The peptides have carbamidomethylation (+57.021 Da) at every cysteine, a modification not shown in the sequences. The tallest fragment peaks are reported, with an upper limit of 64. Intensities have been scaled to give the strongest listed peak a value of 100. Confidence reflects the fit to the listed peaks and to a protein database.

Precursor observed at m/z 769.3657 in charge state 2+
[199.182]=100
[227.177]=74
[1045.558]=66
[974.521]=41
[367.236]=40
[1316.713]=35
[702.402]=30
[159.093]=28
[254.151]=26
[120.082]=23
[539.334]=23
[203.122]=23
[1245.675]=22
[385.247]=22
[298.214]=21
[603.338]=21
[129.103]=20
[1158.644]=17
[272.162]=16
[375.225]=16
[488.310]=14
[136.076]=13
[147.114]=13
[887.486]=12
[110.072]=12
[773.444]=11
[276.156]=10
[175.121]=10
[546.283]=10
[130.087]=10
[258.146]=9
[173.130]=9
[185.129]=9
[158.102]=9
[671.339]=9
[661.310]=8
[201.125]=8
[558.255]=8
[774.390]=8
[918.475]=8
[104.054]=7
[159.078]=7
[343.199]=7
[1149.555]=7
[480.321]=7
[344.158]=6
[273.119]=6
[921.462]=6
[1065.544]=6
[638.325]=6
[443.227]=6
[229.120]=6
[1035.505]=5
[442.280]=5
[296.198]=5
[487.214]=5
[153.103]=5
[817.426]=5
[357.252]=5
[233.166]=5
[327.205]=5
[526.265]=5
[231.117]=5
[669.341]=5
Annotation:
159.093 imm. W
120.082 imm. F
110.072 imm. H
175.121 y1
546.283 y4
661.310 y5
774.390 y6
1149.555 y9
921.462 y7
1035.505 y8
Proposed peptide: TTWNNFIDSFHR (prob. 90%)
Modifications: none; Formula: C70H96N20O20; Precursor error: +3.8 ppm; Explained intensity: 12%; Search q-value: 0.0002; Protein match: Amino acid permease/ SLC12A domain-containing protein (GNP2, A0A1D8PU37); Taxon: Candida albicans; Observed mass: 1536.717 Da

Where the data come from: The sample material stems from Candida albicans. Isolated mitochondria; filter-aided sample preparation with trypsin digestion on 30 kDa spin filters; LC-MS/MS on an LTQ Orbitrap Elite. Protease: trypsin. Fragmentation was carried out by HCD, with LTQ Orbitrap Elite as the instrument.